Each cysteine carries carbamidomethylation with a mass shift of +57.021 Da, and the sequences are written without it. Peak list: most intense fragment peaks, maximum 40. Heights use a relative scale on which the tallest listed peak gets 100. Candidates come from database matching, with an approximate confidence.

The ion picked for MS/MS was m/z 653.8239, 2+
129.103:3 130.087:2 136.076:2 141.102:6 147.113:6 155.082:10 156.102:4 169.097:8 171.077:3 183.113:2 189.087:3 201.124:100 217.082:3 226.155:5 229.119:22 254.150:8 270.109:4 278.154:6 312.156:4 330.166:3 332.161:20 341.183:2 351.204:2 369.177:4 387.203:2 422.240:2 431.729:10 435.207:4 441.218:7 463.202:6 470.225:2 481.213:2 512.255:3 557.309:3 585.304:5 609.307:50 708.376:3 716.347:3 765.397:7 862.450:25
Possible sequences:
  DITDPGVPAYMK: almost certain, 99%
Mods: none
Theoretical neutral mass: 1305.6275 Da
Mass error: +4.4 ppm
Bonds covered: 10 of 11
Order not fixed by the main ion series: D1-I2
Matched peaks:
a2: 201.12
y5: 609.31
y8: 862.45
b2: 229.12
PAY internal: 332.16
PG internal: 155.08
y8++: 431.73
PGV internal: 254.15
PA internal: 169.10
y3: 441.22
y7: 765.40
PA-CO internal: 141.10
y2: 278.15
PAYM internal: 463.20
y1: 147.11
PGVPAY internal: 585.30
b3-H2O: 312.16
DPGV internal: 369.18
DPG internal: 270.11
TD internal: 217.08
b3: 330.17
y1-H2O: 129.10
y6: 708.38
y4: 512.26
TD-CO internal: 189.09
PGVPA internal: 422.24
y1-NH3: 130.09
Imm-Y: 136.08
PGVP internal: 351.20

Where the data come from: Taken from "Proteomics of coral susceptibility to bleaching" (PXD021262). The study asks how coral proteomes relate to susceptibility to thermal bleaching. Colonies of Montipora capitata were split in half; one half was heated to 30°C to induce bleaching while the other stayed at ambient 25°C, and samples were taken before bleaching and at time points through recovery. enzyme=trypsin. Precursors were fragmented using HCD; instrument: Q Exactive.